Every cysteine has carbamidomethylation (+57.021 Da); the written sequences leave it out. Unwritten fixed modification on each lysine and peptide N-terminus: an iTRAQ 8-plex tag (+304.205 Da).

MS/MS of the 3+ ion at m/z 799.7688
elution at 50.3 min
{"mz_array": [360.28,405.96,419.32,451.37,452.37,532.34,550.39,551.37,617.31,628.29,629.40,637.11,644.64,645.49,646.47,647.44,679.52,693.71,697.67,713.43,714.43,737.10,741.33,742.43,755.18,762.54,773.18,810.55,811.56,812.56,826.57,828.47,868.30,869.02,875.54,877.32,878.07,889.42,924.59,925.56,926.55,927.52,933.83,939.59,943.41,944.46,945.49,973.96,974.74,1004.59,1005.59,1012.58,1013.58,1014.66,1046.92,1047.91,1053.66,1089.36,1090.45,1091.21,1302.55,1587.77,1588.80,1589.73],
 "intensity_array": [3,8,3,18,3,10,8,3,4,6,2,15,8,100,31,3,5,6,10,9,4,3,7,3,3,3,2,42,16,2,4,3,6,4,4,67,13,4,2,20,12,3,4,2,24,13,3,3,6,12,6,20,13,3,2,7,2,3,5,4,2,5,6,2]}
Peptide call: NLIPM(ox)DPNGLSDPYVK 0.99
Mods: oxidation on M5
Precursor mass error: -1.1 ppm
Explained intensity: 72%
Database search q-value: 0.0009
Stretches of unproven order: P7-G9
Peak annotations:
ion	m/z
y4++	405.96
b1	419.32
y1	451.37
y1 isotope	452.37
b2	532.34
y2	550.39
y2 isotope	551.37
b9++	637.11
b3	645.49
b3 isotope	646.47
y10++	697.67
y3	713.43
y3 isotope	714.43
b11++	737.10
y11++	755.18
y4	810.55
y4 isotope	811.56
y12++	828.47
y13++	877.32
b5	889.42
y5	925.56
y5 isotope	926.55
b15++	973.96
b6	1004.59
b6 isotope	1005.59
y6	1012.58
y6 isotope	1013.58
b12	1587.77
b12 isotope	1588.80

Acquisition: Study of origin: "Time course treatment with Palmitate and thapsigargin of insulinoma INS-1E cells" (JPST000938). The biological source of the sample is Rattus rattus. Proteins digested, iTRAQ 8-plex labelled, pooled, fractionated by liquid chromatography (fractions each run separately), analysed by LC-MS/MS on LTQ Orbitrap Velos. The sample: material: INS-1E insulinoma cells; strain: INS-1E. Digestion enzyme: trypsin. Mass spectrometer LTQ Orbitrap Velos, fragmentation CID. Fragment masses are of low resolution, good to about 0.5 m/z.